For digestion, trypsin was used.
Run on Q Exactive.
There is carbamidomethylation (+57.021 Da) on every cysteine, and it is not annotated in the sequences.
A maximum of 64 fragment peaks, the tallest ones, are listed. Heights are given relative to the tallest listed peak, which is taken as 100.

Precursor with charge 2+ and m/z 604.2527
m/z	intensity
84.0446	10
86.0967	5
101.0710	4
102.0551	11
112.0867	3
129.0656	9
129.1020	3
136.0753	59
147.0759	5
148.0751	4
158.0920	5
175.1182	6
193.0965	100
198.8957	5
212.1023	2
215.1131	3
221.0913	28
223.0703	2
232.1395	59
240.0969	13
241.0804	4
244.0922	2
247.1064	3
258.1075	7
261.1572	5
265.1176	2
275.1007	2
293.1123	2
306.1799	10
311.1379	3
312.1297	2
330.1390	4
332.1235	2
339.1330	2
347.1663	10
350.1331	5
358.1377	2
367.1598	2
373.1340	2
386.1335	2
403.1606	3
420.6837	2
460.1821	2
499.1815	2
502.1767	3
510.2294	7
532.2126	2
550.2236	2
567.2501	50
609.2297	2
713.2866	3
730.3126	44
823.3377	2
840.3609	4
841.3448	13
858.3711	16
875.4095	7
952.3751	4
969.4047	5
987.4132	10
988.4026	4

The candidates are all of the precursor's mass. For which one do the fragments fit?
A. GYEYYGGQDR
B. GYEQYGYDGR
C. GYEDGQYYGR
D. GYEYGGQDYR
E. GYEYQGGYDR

The answer is B. Match counts for b and y ions: 5 for A, 10 for B, 6 for C, 5 for D and 7 for E.

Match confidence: secure, 99%
Interpreted peaks: 84.0446 = immonium E-H2O, 101.0710 = immonium Q, 102.0551 = immonium E, 112.0867 = immonium R-NH3, 136.0753 = immonium Y, 158.0920 = y1-NH3, 175.1182 = y1, 193.0965 = a2, 215.1131 = y2-NH3, 221.0913 = b2, 232.1395 = y2, 240.0969 = int EQ-H2O, 258.1075 = int EQ, 265.1176 = int YE-CO, 275.1007 = int YE-H2O, 293.1123 = int YE, 330.1390 = y3-NH3, 332.1235 = b3-H2O, 347.1663 = y3, 350.1331 = b3, 420.6837 = y7-H2O++, 460.1821 = b4-H2O, 499.1815 = int YGYD, 510.2294 = y4, 550.2236 = y5-NH3, 567.2501 = y5, 713.2866 = y6-NH3, 730.3126 = y6, 840.3609 = y7-H2O, 841.3448 = y7-NH3, 858.3711 = y7, 969.4047 = y8-H2O, 987.4132 = y8